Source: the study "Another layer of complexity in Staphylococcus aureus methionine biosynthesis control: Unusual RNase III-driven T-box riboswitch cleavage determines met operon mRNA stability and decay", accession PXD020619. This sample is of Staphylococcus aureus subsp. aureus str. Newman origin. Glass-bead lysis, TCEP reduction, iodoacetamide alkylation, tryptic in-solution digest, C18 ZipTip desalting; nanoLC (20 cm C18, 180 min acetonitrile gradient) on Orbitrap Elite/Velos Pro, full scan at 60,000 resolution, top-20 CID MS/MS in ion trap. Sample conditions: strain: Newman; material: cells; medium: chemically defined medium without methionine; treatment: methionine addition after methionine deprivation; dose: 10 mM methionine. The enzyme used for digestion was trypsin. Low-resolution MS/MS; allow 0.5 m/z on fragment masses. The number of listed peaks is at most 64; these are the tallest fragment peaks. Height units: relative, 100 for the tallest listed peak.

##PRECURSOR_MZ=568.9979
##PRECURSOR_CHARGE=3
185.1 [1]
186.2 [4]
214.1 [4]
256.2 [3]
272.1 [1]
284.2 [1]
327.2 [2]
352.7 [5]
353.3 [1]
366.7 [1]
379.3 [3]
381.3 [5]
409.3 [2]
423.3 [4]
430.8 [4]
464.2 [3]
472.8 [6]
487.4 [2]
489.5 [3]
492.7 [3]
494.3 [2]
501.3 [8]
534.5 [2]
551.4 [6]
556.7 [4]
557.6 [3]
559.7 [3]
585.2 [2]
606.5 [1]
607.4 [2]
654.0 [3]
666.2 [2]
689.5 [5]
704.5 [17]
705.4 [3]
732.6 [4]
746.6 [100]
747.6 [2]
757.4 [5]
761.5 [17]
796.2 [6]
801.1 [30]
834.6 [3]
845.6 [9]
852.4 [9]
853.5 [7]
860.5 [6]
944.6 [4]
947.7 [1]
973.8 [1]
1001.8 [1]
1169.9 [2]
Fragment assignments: [(746.6, "y14++"), (704.5, "y6"), (761.5, "y7"), (845.6, "b8"), (501.3, "b10++"), (860.5, "y8"), (796.2, "y15++"), (472.8, "b9++"), (689.5, "y13++"), (186.2, "a2"), (944.6, "b9"), (430.8, "y8++"), (214.1, "b2"), (423.3, "b8++"), (654.0, "y12++"), (705.4, "y6 13C"), (494.3, "y4"), (607.4, "y5"), (487.4, "y9++")]
Possible peptides:
  NVNAHPVIVGPITFVK | confident, 99%
Mods: none
Elemental formula: C80H129N21O20
Calculated mass: 1703.9723 Da
Mass error: -0.2 ppm
Matched intensity: 62%
Bonds covered: 10 of 15
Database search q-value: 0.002
Observed mass: 1703.972 Da
Termini: one end was not made by the enzyme
Order taken from the database: H5-V7, T13-K16